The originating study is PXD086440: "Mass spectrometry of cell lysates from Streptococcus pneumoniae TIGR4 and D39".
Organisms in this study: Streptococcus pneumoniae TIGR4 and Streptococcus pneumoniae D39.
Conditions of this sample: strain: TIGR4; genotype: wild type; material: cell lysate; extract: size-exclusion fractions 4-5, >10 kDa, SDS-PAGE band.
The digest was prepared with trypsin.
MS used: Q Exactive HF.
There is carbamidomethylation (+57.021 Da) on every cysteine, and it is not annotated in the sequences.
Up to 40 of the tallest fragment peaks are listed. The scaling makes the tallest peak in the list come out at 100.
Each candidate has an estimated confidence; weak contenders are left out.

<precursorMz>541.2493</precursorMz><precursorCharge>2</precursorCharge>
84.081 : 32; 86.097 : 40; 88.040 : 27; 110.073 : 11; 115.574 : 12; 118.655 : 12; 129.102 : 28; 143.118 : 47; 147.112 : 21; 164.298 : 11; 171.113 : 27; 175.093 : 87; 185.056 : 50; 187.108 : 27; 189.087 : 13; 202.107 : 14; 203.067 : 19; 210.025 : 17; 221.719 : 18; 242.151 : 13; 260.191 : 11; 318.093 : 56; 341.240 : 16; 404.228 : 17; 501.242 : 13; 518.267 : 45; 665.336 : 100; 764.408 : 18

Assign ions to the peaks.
[(404.228, "y3+ +TQR"), (518.267, "y4+ +N"), (665.336, "y5+ +F"), (764.408, "y6+ +V"), (203.067, "b2+ +DS"), (318.093, "b3+ +D"), (501.242, "y4-NH3+"), (185.056, "b2-H2O+"), (88.040, "a1+")]

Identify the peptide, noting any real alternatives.
* DSDVFNTQR, very high

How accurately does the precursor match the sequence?
The calculated value is m/z 541.2491, and the resulting error is +0.4 ppm.

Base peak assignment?
The ion at m/z 665.336 is y5+, corresponding to the last 5 residues (FNTQR), charge 1+.

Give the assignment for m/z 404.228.
m/z 404.228, ion y3+, the last 3 residues (TQR), charge 1+.